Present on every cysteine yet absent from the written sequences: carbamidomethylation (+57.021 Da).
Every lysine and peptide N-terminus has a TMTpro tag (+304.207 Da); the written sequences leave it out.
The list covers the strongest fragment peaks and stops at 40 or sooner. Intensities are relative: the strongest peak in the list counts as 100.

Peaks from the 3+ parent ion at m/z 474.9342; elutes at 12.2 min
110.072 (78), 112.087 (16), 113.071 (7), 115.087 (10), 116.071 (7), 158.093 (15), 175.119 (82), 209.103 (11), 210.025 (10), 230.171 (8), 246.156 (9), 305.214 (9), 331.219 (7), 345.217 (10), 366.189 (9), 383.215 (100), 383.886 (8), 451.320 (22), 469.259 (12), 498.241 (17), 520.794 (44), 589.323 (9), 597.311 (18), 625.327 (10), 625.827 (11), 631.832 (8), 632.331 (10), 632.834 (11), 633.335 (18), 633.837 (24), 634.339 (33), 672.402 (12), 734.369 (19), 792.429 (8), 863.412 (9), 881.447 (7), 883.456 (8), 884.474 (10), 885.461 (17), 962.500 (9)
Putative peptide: RVEHVDHAR (99%)
PTMs: only the fixed ones
Elemental formula: C54[13C]7H100N20[15N]2O17
Explained intensity: 65%
Bond coverage: 7 of 8
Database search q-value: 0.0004
Order taken from the database: R1-V2
Annotation: 110.072 is imm(H); 112.087 is imm(R-NH3); 158.093 is y1-NH3; 175.119 is y1; 209.103 is int(HA); 246.156 is y2; 305.214 is tag ion; 345.217 is b3++; 366.189 is y3-NH3; 383.215 is y3; 469.259 is parent-NH3+++; 498.241 is y4; 520.794 is b6++; 589.323 is b7++; 597.311 is y5; 672.402 is b3-NH3; 734.369 is y6; 863.412 is y7

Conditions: The sample analysed here came from Arabidopsis thaliana. Conditions of this sample: material: seedlings; medium: MS solid medium. Proteins were cut into peptides with trypsin. Fragment spectra were generated by HCD and measured on Q Exactive HF.